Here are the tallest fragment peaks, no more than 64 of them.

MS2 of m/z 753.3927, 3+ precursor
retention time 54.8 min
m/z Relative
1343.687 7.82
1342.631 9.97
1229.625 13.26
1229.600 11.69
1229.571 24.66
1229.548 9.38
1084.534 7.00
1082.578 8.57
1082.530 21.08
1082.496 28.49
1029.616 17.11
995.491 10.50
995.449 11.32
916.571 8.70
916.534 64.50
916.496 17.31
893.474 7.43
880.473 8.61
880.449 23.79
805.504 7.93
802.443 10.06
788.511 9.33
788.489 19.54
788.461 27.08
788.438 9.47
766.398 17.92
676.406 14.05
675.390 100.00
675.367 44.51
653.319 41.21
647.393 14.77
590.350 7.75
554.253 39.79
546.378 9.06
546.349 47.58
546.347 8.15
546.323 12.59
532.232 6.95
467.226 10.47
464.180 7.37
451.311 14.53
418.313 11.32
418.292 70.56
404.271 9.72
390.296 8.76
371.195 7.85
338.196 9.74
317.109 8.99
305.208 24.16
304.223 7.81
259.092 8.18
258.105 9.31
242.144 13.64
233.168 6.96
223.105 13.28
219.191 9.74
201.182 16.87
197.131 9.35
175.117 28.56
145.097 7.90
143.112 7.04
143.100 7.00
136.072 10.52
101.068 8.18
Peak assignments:
136.072,imm(Y)
175.117,y1
258.105,int(QE)
305.208,intact tag
317.109,int(SDN)
390.296,a1
418.292,b1
467.226,y3
546.349,b2
554.253,y4
647.393,a3
653.319,y5
675.390,b3
766.398,y6
788.489,b4
880.449,y7
916.534,b5
995.491,y8
1029.616,b6
1082.496,y9
1229.571,y10
1342.631,y11
Leading candidate: (+304.21)-IQEIQLFSDNLVSYER, probability 99%
Modifications: an iTRAQ 8-plex tag on the N-terminus
Calculated monoisotopic mass: 2257.1897 Da
Precursor mass error: -14.8 ppm
Intensity explained: 57%

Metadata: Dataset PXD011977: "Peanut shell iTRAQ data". The material is from Arachis hypogaea. Recorded for this sample: run type: fraction series; material: shell; extract: high-pH reversed-phase peptide fraction; itraq channels: mixed treatment conditions. Cleavage enzyme: trypsin. Acquisition was done on TripleTOF 5600.